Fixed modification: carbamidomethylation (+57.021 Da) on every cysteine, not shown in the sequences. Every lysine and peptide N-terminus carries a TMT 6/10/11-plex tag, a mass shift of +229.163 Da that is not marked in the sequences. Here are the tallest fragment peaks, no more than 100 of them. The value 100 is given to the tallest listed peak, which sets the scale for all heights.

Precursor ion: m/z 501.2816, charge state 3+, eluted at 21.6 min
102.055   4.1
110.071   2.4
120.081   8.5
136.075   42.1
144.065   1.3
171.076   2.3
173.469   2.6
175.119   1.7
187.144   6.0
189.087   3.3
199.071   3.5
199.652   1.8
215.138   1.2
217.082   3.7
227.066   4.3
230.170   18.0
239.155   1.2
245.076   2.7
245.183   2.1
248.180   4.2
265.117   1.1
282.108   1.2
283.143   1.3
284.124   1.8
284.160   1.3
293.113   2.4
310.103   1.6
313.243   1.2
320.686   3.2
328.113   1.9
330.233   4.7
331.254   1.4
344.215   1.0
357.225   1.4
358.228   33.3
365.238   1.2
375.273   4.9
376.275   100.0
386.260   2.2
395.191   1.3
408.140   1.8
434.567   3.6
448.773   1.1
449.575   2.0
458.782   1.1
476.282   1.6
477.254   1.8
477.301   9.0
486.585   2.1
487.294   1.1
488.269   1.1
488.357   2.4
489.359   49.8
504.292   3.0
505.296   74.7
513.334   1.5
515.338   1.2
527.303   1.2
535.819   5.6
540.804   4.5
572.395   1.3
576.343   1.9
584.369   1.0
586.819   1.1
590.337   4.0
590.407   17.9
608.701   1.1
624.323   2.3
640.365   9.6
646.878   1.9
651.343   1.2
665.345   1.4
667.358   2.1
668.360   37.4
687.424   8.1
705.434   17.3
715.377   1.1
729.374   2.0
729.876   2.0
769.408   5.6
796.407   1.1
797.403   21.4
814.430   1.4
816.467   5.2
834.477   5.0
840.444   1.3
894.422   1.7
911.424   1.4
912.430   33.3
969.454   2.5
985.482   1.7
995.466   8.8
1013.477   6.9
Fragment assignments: 376.275 is y1 +K | 489.359 is y2 +L | 245.183 is y2(2+) | 590.407 is y3 +T | 705.434 is y4 +D | 834.477 is y5 +E | 358.228 is b1 +Q | 505.296 is b2 +F | 668.360 is b3 +Y | 797.403 is b4 +E | 912.430 is b5 +D | 1013.477 is b6 +T | 572.395 is y3-18 | 687.424 is y4-18 | 344.215 is y4-18(2+) | 816.467 is y5-18 | 488.269 is b2-17 | 894.422 is b5-18 | 995.466 is b6-18 | 330.233 is a1 | 477.301 is a2 | 640.365 is a3 | 769.408 is a4 | 985.482 is a6 | 187.144 is int. TL-28 | 189.087 is int. DT-28 | 199.071 is int. DT-18 | 215.138 is int. TL | 217.082 is int. DT | 227.066 is int. ED-18 | 245.076 is int. ED | 265.117 is int. YE-28 | 293.113 is int. YE | 408.140 is int. YED | 102.055 is E immonium | 120.081 is F immonium | 136.075 is Y immonium | 230.170 is whole tag
Candidate peptides:
1) QFYEDTLK, probability 99%
Formula: C64[13C]8H110N12[15N]2O20; Monoisotopic mass: 1500.8230 Da; Precursor mass error: -0.0 ppm; Bond coverage: 7 of 7; Taxon: Chaetomium thermophilum; Neutral mass: 1500.823 Da

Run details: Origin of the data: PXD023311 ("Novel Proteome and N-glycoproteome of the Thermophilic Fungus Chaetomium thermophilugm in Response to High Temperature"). Source organism: Thermochaetoides thermophila. Sample details: strain: CGMCC 3.17990; material: mycelium; medium: CCM medium; time: 3 days growth; temperature: 30, 50 and 55 °C mixed in one TMT set; fraction: 15. The digesting enzyme was trypsin. Fragmentation by HCD; spectra measured on Q Exactive Plus.